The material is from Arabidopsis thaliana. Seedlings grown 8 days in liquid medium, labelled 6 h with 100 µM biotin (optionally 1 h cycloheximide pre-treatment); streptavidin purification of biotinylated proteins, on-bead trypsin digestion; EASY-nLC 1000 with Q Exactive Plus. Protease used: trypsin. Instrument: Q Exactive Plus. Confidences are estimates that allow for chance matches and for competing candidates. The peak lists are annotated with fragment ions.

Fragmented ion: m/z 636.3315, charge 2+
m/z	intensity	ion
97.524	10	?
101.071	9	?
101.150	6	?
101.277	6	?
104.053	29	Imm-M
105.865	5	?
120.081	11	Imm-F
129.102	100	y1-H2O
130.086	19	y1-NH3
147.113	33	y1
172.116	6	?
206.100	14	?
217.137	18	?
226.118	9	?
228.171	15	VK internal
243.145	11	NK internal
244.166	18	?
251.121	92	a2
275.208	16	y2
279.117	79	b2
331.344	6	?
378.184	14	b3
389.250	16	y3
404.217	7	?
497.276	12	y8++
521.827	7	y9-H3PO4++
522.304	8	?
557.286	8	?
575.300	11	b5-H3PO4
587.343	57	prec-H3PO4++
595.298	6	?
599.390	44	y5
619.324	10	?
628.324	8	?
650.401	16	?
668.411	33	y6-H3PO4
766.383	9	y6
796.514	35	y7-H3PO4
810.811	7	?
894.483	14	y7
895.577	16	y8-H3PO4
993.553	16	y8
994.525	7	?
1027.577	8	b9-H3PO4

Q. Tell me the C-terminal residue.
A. That is lysine (K).

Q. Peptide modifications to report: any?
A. Yes, the peptide has phosphorylation on S5.

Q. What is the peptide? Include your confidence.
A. MFVKS(ph)PLNKK [secure, 99%]

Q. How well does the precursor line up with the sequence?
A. The error is -1.9 ppm relative to the theoretical m/z of 636.3327.

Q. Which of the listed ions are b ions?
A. b2 and b3.

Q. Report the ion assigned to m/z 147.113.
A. At m/z 147.113: y1, corresponding to the last residue (K), charge 1+.